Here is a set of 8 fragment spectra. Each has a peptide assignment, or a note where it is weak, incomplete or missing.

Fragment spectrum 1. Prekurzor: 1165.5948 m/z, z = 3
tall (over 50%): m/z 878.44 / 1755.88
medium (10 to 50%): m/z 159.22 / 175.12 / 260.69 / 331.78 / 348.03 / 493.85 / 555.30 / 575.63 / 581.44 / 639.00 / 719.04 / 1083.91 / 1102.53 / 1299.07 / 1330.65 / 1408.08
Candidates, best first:
  MNPLVSVLHLYDVANAPGVTADISHMDTSAVVR with an M+2 precursor: low
Ions assigned: 175.12 -> y1, 555.30 -> b5, 878.44 -> y8, 1102.53 -> y10, 1330.65 -> y12, 1755.88 -> y17

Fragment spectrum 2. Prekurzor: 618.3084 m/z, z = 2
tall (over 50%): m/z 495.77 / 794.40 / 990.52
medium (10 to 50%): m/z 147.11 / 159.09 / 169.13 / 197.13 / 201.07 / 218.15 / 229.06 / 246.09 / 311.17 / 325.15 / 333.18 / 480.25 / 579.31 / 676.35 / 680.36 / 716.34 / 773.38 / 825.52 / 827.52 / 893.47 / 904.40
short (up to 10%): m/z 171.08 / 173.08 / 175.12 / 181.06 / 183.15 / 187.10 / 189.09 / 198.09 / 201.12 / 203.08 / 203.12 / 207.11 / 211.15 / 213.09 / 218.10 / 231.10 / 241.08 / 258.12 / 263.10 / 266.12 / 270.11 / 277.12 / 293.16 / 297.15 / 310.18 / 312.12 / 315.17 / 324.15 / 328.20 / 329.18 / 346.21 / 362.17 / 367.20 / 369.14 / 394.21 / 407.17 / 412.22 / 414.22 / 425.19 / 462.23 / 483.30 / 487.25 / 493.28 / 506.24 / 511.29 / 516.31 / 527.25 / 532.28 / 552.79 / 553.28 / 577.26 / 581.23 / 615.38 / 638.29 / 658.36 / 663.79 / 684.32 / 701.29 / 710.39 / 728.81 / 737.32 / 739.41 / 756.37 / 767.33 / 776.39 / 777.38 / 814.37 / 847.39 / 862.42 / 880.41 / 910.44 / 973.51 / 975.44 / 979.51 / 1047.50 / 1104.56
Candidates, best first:
  MNPVNTVFDAK: high
Monoisotopic mass: 1234.6016 Da
Order not shown by the fragments: none
Ions assigned: 147.11 -> y1, 169.13 -> internal PV-28, 197.13 -> internal PV, 201.12 -> y2-17, 218.10 -> a2, 218.15 -> y2, 229.06 -> b2-17, 246.09 -> b2, 263.10 -> internal FD, 311.17 -> internal NPV, 315.17 -> y3-18, 333.18 -> y3, 362.17 -> internal VFD, 412.22 -> internal PVNT, 425.19 -> b4-17, 462.23 -> y4-18, 480.25 -> y4, 487.25 -> y9-17^2+, 495.77 -> y9^2+, 511.29 -> internal PVNTV, 552.79 -> y10^2+, 579.31 -> y5, 658.36 -> internal PVNTVF, 680.36 -> y6, 756.37 -> b7, 776.39 -> y7-18, 777.38 -> y7-17, 794.40 -> y7, 893.47 -> y8, 990.52 -> y9

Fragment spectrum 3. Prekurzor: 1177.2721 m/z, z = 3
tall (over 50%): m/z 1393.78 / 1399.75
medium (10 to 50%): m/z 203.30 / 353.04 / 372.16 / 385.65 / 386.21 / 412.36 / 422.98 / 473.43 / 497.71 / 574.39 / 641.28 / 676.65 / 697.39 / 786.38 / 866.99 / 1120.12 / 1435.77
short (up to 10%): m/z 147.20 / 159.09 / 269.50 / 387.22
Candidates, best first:
  QGWAESAPYDAIHVGAAAPEIPEALIDQLKPGGR with an M+2 precursor: low
Ions assigned: 159.09 -> imm(W), 372.16 -> b3, 386.21 -> y4, 641.28 -> b6-18, 697.39 -> y13^2+, 866.99 -> y16^2+, 1120.12 -> y22^2+, 1393.78 -> y13, 1399.75 -> y27^2+

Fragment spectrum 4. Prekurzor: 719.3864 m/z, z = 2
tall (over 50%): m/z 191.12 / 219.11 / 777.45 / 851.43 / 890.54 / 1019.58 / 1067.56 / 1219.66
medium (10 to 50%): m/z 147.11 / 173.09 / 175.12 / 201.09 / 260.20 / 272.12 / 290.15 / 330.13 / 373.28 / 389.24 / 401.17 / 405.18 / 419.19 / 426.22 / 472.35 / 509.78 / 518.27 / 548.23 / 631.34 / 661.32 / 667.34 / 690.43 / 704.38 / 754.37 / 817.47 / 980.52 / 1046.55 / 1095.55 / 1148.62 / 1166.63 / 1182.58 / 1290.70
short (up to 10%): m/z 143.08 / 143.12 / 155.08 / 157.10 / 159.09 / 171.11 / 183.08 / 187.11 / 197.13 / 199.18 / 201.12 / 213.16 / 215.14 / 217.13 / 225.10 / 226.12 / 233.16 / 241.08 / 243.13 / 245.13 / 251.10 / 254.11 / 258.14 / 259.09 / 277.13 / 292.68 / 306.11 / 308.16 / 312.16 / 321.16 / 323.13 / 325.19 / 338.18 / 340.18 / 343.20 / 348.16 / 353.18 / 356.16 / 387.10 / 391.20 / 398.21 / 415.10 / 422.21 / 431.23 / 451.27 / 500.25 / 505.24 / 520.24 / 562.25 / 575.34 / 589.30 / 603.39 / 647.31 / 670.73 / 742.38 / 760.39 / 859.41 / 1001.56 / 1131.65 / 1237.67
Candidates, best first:
  FAAEEISSMVLIK: high
Monoisotopic mass: 1436.7585 Da
Order not shown by the fragments: none
Ions assigned: 143.08 -> internal AA, 147.11 -> y1, 173.09 -> internal AE-28, 183.08 -> internal AE-18, 191.12 -> a2, 201.09 -> internal AE, 201.12 -> internal IS, 213.16 -> internal VL, 215.14 -> internal EI-28, 219.11 -> b2, 241.08 -> internal EE-18, 243.13 -> internal EI, 254.11 -> internal AAE-18, 259.09 -> internal EE, 260.20 -> y2, 272.12 -> internal AAE, 290.15 -> b3, 306.11 -> internal SSM, 330.13 -> internal AEE, 373.28 -> y3, 391.20 -> a4, 401.17 -> internal AAEE, 405.18 -> internal SSMV, 419.19 -> b4, 431.23 -> internal SMVL, 472.35 -> y4, 520.24 -> a5, 548.23 -> b5, 603.39 -> y5, 661.32 -> b6, 690.43 -> y6, 777.45 -> y7, 890.54 -> y8, 1019.58 -> y9, 1148.62 -> y10, 1219.66 -> y11, 1290.70 -> y12

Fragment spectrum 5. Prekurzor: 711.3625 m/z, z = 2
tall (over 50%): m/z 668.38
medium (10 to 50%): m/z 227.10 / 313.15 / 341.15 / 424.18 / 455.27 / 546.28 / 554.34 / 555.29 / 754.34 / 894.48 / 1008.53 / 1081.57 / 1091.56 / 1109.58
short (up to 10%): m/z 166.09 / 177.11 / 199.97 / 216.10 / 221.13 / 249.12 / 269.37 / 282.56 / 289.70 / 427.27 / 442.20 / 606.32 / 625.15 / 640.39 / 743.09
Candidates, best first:
  RQAVVNPENTFF: high
Monoisotopic mass: 1420.7099 Da
Order not shown by the fragments: R1-V4, P7-E8
Ions assigned: 166.09 -> y1, 216.10 -> internal NT, 221.13 -> internal TF-28, 227.10 -> internal PE, 249.12 -> internal TF, 313.15 -> y2, 341.15 -> internal NPE, 442.20 -> internal PENT, 455.27 -> b4, 546.28 -> b10-18^2+, 554.34 -> b5, 555.29 -> b10^2+, 640.39 -> a6, 668.38 -> b6, 754.34 -> y6, 894.48 -> b8, 1008.53 -> b9, 1081.57 -> a10, 1091.56 -> b10-18, 1109.58 -> b10

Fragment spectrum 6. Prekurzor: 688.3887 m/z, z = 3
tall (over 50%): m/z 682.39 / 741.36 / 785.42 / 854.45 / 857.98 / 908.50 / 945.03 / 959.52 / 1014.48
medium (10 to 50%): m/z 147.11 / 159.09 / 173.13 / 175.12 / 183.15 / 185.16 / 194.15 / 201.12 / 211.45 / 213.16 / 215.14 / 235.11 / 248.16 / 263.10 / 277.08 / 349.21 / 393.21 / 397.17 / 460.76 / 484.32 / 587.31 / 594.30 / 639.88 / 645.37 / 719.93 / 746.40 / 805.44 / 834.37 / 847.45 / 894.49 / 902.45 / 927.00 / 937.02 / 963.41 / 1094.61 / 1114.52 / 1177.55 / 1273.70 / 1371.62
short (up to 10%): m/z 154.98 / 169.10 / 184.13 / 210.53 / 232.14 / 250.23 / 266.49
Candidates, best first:
  ERGITIDIALWK(+42.05)FETTK: very low
Ions assigned: 147.11 -> y1, 159.09 -> imm(W), 248.16 -> y2, 349.21 -> y3, 393.21 -> b7^2+, 639.88 -> y10^2+, 645.37 -> y16^3+, 682.39 -> parent-18^3+, 719.93 -> b12^2+, 785.42 -> b7, 857.98 -> b14^2+, 908.50 -> b15^2+, 1094.61 -> y8

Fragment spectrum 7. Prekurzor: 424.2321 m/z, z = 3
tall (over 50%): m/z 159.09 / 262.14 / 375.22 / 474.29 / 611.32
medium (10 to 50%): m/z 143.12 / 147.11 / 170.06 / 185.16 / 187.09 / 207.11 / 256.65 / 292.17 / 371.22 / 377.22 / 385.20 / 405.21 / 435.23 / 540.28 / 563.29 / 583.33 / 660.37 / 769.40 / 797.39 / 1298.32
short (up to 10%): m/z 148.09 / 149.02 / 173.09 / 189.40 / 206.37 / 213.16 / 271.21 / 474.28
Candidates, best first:
  SFK(+14.02)YAWVLDK: fairly high
Monoisotopic mass: 1269.6758 Da
Order not shown by the fragments: S1-K3
Ions assigned: 147.11 -> y1, 159.09 -> imm(W), 185.16 -> internal VL-28, 207.11 -> a2, 213.16 -> internal VL, 262.14 -> y2, 375.22 -> y3, 377.22 -> b3, 474.29 -> y4, 540.28 -> b4, 563.29 -> internal K(+14.02)YAW, 583.33 -> y9-18^2+, 611.32 -> b5, 660.37 -> y5, 769.40 -> a6, 797.39 -> b6

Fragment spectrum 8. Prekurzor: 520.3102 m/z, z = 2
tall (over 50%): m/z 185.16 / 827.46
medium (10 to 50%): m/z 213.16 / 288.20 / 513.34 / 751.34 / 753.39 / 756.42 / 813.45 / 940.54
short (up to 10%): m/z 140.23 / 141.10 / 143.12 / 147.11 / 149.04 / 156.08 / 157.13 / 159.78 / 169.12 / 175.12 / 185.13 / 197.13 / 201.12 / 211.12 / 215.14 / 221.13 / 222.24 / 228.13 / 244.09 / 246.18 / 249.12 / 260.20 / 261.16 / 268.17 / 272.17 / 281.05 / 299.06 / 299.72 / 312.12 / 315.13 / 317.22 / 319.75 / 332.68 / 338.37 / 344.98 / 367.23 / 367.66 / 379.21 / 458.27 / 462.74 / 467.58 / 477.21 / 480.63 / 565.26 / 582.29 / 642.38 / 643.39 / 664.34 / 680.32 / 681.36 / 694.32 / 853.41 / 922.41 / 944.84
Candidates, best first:
  VLANEPVAVK: high
Monoisotopic mass: 1038.6073 Da
Organism: Arabidopsis thaliana
Order not shown by the fragments: P6-V7
Ions assigned: 147.11 -> y1, 157.13 -> internal LA-28, 185.13 -> internal LA, 185.16 -> a2, 197.13 -> internal PV, 213.16 -> b2, 244.09 -> internal NE, 246.18 -> y2, 268.17 -> internal PVA, 315.13 -> internal ANE, 317.22 -> y3, 367.23 -> internal PVAV, 513.34 -> y5, 642.38 -> y6, 756.42 -> y7, 827.46 -> y8, 940.54 -> y9

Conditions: Material from Arabidopsis thaliana was analysed. Peptides were produced with trypsin as the protease.